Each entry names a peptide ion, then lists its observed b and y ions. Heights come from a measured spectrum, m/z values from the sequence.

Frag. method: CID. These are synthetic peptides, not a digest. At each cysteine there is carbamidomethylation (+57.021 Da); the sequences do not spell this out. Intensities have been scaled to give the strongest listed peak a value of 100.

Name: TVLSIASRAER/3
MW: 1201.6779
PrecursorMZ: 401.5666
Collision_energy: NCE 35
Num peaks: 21
175.119 1 y1
188.103 1 y3++
201.123 15 b2
266.154 1 y4++
304.162 1 y2
309.670 1 y5++
314.207 2 b3
345.188 1 y6++
375.199 1 y3
414.751 1 b8++
445.246 8 y8++
450.269 1 b9++
501.788 100 y9++
514.324 1 b5
514.790 1 b10++
531.300 1 y4
551.322 1 y10++
585.361 1 b6
672.393 1 b7
689.369 1 y6
828.494 1 b8

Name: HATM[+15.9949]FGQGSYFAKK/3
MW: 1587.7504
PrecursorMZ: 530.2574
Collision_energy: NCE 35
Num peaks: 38
209.103 12 b2
229.097 7 b4++
247.160 2 y4++
275.208 4 y2
302.631 15 b5++
310.151 5 b3
331.142 33 b6++
346.245 18 y3
372.208 34 y6++
395.171 11 b7++
400.719 22 y7++
423.682 26 b8++
457.186 100 b4
464.748 19 y8++
467.198 18 b9++
493.259 61 y9++
493.313 61 y4
566.793 13 y10++
604.255 32 b5
622.264 12 b11++
640.311 15 y11++
656.377 35 y5
657.782 17 b12++
661.276 24 b6
690.834 31 y12++
721.830 43 b13++
726.353 31 y13++
743.409 22 y6
789.335 17 b7
800.430 67 y7
846.356 15 b8
928.489 12 y8
933.388 5 b9
985.510 4 y9
1096.452 2 b10
1132.579 1 y10
1243.520 1 b11
1314.557 3 b12

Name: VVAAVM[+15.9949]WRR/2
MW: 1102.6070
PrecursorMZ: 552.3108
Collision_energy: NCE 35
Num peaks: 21
175.119 93 y1
199.144 54 b2
270.181 57 b3
331.220 14 y2
332.671 8 y4++
341.218 85 b4
382.205 8 y5++
417.724 21 y6++
440.287 46 b5
453.242 47 y7++
465.255 9 b8++
502.777 40 y8++
517.299 55 y3
587.322 12 b6
664.335 17 y4
763.403 12 y5
773.401 9 b7
834.440 5 y6
905.477 11 y7
929.503 100 b8
1004.546 2 y8

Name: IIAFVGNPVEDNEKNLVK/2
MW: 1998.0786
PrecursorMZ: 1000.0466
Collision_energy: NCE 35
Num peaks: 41
298.213 2 b3
359.265 2 y3
445.281 6 b4
473.308 8 y4
544.349 7 b5
594.317 1 y10++
601.371 12 b6
601.403 12 y5
642.843 7 y11++
699.865 9 y12++
715.414 10 b7
728.376 17 y13++
730.446 4 y6
763.896 1 b14++
777.910 9 y14++
812.466 10 b8
820.918 6 b15++
844.489 28 y7
851.444 30 y15++
877.460 17 b16++
886.963 47 y16++
911.535 7 b9
926.994 5 b17++
943.505 7 y17++
959.516 26 y8
1040.578 7 b10
1088.558 19 y9
1155.604 10 b11
1187.627 6 y10
1269.647 2 b12
1284.679 100 y11
1398.690 25 b13
1398.722 25 y12
1455.744 68 y13
1526.785 2 b14
1554.812 15 y14
1640.828 3 b15
1701.881 3 y15
1753.912 7 b16
1772.918 3 y16
1852.980 3 b17

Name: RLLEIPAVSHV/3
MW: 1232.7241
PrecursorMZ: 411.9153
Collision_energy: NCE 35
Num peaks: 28
118.086 1 y1
135.600 1 b2++
192.142 1 b3++
221.126 1 y4++
255.145 1 y2
256.645 1 y5++
256.663 1 b4++
270.192 1 b2
305.171 100 y6++
313.205 6 b5++
342.177 1 y3
361.713 8 y7++
361.732 8 b6++
383.277 1 b3
397.250 6 b7++
426.235 1 y8++
441.246 4 y4
446.784 3 b8++
490.300 1 b9++
512.283 20 y5
512.319 20 b4
539.319 1 y10++
558.830 2 b10++
609.336 18 y6
625.403 44 b5
722.420 1 y7
722.456 1 b6
793.493 1 b7

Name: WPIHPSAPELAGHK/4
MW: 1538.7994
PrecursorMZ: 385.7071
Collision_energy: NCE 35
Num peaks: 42
114.403 1 y3+++
138.082 1 y4+++
147.113 1 y1
171.100 3 y3++
206.619 6 y4++
251.141 1 y7+++
263.161 19 y5++
267.645 2 b4++
284.139 2 b2
284.172 2 y2
316.171 1 b5++
327.682 1 y6++
336.182 67 y10+++
341.193 13 y3
376.208 4 y7++
395.206 3 b7++
397.223 1 b3
411.727 1 y8++
412.230 22 y4
443.732 1 b8++
451.914 100 y13+++
455.243 1 y9++
465.239 22 b13+++
503.769 15 y10++
508.253 20 b9++
525.314 5 y5
534.282 6 b4
564.795 6 b10++
572.299 7 y11++
600.314 1 b11++
631.335 1 b5
654.357 1 y6
677.367 1 y13++
697.354 1 b13++
718.367 1 b6
751.410 1 y7
789.404 1 b7
822.447 1 y8
886.457 1 b8
909.479 1 y9
1006.532 1 y10
1015.500 1 b9

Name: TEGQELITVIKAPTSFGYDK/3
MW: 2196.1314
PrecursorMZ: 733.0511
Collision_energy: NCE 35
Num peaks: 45
213.105 1 y3++
231.098 9 b2
262.140 1 y2
288.119 2 b3
315.150 1 y5++
358.666 1 y6++
409.190 1 y7++
416.178 3 b4
425.203 1 y3
457.716 4 y8++
482.225 1 y4
493.235 2 y9++
545.220 2 b5
557.282 6 y10++
606.845 1 b11++
613.824 3 y11++
629.293 1 y5
642.364 3 b12++
658.304 3 b6
663.359 4 y12++
690.890 1 b13++
713.882 17 y13++
716.325 5 y6
741.414 1 b14++
771.388 8 b7
817.373 1 y7
826.967 17 y15++
858.464 1 b16++
872.436 1 b8
886.975 1 b17++
914.425 13 y8
968.507 1 b18++
971.504 1 b9
985.463 100 y9
1026.020 2 b19++
1048.549 6 y19++
1084.589 2 b10
1113.557 2 y10
1212.683 1 b11
1226.642 1 y11
1283.721 1 b12
1325.710 1 y12
1426.758 1 y13
1539.842 1 y14
1652.926 1 y15

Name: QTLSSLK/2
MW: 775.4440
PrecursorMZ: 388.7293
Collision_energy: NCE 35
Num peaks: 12
147.113 13 y1
230.114 8 b2
260.197 40 y2
274.176 15 y5++
324.700 1 y6++
343.198 28 b3
347.229 67 y3
434.261 100 y4
517.262 10 b5
547.345 28 y5
630.346 4 b6
648.393 4 y6

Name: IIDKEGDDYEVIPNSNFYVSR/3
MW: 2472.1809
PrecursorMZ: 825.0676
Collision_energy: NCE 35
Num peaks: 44
262.151 3 y2
300.174 2 b5++
328.684 1 b6++
336.179 1 y5++
342.202 3 b3
361.219 2 y3
386.198 2 b7++
393.201 4 y6++
470.297 6 b4
524.283 7 y4
525.243 8 b9++
542.265 50 y9++
589.764 14 b10++
598.807 15 y10++
639.298 41 b11++
648.341 7 y11++
656.361 5 b6
671.351 6 y5
695.840 32 b12++
744.367 11 b13++
771.388 17 b7
785.394 7 y6
794.394 11 y13++
801.388 16 b14++
851.907 5 y14++
872.426 8 y7
909.421 5 y15++
937.931 1 y16++
986.469 9 y8
1002.453 5 y17++
1049.479 14 b9
1056.992 4 b18++
1066.500 6 y18++
1083.522 100 y9
1106.526 16 b19++
1124.014 11 y19++
1150.042 6 b20++
1178.521 11 b10
1180.556 5 y20++
1196.606 6 y10
1277.590 22 b11
1295.674 5 y11
1390.674 20 b12
1424.717 1 y12

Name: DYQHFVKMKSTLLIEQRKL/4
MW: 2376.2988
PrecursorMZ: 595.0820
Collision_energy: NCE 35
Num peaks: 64
182.124 1 y4+++
208.653 1 y3++
225.138 1 y5+++
260.197 9 y2
272.611 7 b4++
272.682 7 y4++
279.098 6 b2
306.820 1 b7+++
337.203 5 y5++
338.222 1 y8+++
346.145 1 b5++
350.501 1 b8+++
393.199 2 b9+++
393.745 12 y6++
395.680 4 b6++
407.156 7 b3
416.298 10 y3
422.210 2 b10+++
443.614 4 y11+++
450.287 14 y7++
459.727 2 b7++
493.587 12 b12+++
506.829 7 y8++
525.247 15 b8++
529.992 23 y13+++
531.282 17 b13+++
544.215 43 b4
544.357 43 y4
557.353 42 y9++
563.015 38 y14+++
589.295 5 b9++
600.869 6 y10++
611.990 25 b15+++
612.038 25 y15+++
632.811 4 b10++
654.677 7 b16+++
657.724 100 y16+++
664.917 30 y11++
673.399 60 y5
683.335 13 b11++
691.283 11 b5
700.410 40 y17+++
706.710 18 b17+++
730.437 32 y12++
739.877 21 b12++
754.765 9 y18+++
786.483 36 y6
790.352 24 b6
794.484 18 y13++
796.419 69 b13++
844.019 15 y14++
852.961 14 b14++
899.567 10 y7
917.482 10 b15++
917.553 10 y15++
918.447 20 b7
981.511 1 b16++
1012.651 3 y8
1049.487 3 b8
1113.699 1 y9
1123.609 1 b18++
1131.643 1 y18++
1177.582 1 b9
1200.731 1 y10

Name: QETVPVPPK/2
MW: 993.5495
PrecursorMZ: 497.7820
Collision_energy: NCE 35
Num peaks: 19
147.113 10 y1
244.166 4 y2
258.108 5 b2
269.173 2 y5++
318.708 1 y6++
341.218 63 y3
359.156 15 b3
369.231 5 y7++
433.753 8 y8++
440.287 6 y4
458.225 5 b4
537.340 100 y5
555.277 2 b5
636.408 22 y6
654.346 7 b6
737.456 15 y7
751.398 8 b7
848.451 55 b8
866.498 10 y8